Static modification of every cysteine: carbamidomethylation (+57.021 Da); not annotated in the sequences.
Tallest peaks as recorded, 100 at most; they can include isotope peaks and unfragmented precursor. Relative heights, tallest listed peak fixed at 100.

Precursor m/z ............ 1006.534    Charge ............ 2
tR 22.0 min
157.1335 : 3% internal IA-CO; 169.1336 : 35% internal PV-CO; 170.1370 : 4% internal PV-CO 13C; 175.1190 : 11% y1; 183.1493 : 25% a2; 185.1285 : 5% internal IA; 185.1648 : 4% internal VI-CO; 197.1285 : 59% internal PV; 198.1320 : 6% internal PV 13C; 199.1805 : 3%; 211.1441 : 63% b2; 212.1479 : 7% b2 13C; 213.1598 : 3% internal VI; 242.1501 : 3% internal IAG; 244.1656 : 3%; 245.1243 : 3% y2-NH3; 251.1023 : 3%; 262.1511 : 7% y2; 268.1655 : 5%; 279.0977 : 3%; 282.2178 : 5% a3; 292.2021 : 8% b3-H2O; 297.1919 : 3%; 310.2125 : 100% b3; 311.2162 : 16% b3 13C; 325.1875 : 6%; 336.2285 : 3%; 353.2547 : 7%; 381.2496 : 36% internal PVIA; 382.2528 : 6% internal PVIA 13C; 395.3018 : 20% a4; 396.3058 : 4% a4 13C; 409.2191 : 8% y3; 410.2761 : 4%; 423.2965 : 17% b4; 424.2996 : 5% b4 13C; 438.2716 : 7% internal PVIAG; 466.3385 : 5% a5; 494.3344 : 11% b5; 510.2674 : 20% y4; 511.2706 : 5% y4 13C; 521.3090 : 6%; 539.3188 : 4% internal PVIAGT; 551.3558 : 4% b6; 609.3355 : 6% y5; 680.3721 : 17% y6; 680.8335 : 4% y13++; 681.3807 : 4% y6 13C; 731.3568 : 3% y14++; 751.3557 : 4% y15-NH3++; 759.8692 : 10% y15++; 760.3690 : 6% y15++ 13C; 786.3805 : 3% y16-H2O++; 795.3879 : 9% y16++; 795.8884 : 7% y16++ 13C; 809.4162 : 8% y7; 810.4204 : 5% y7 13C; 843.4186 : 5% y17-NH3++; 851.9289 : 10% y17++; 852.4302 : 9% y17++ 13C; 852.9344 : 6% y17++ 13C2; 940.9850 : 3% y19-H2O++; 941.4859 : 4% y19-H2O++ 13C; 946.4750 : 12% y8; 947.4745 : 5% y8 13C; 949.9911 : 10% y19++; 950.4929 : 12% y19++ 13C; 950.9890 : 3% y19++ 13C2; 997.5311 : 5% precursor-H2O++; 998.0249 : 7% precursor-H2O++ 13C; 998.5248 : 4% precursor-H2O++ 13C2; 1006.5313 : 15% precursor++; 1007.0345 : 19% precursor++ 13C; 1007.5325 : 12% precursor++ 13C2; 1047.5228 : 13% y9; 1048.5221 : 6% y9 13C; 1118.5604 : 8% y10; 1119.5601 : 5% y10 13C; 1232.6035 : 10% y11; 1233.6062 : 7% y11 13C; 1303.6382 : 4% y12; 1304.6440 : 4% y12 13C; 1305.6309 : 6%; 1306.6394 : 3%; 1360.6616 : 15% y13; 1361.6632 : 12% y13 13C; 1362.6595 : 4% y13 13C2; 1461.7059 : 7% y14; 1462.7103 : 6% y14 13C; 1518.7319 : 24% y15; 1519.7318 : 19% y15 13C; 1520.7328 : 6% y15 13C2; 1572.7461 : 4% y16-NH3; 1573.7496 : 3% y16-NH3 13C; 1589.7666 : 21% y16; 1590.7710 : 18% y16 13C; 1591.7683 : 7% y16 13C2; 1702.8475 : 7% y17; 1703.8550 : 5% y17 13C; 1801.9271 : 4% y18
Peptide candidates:
#1 IPVIAGTGANATHEAVTFSR (confidence 99%)
Calculated mass: 2011.0487 Da
Bonds covered: 19 of 19
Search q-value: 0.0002
Protein's organism: Vibrio anguillarum
Measured neutral mass: 2011.053 Da

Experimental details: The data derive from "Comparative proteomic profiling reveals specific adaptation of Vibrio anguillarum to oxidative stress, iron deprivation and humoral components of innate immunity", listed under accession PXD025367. In terms of species, the sample is from Vibrio anguillarum. The peptides result from digestion with trypsin. Fragmentation: HCD; instrument: Q Exactive.